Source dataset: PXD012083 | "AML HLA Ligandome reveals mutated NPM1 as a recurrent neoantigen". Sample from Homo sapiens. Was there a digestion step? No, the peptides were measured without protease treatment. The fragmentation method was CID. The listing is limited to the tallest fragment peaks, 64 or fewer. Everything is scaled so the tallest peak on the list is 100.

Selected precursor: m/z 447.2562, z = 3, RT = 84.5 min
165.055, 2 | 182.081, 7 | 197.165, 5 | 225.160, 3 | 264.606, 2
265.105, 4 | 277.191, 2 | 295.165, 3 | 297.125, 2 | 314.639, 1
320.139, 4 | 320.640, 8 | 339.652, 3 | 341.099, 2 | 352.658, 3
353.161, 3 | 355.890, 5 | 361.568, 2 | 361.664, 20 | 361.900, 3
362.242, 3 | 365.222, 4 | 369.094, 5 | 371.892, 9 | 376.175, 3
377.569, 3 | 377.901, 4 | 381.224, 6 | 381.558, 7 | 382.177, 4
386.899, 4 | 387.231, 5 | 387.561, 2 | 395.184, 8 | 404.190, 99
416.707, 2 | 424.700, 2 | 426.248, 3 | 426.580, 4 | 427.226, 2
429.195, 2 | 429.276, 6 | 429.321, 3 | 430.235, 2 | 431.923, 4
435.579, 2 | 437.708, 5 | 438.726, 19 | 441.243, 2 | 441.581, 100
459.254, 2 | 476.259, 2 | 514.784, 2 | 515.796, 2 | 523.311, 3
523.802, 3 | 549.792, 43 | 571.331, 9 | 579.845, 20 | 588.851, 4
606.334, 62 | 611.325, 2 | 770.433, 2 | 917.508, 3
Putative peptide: KIFSGRKPMLY
How sure: firm
PTMs: none | Mass error: -1.1 ppm | Bonds covered: 5 of 10 | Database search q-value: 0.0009 | From protein: Carnitine O-palmitoyltransferase 1, liver isoform (CPT1A, P50416) | Observed mass: 1338.747 Da | Residues the ladder does not order: S4-M9
Ion assignments: 182.081 y1, 225.160 b2-NH3, 295.165 y2, 441.581 parent-NH3 3+, 476.259 y8 2+, 514.784 b9-NH3 2+, 549.792 y9 2+, 571.331 b10-NH3 2+, 579.845 b10 2+, 606.334 y10 2+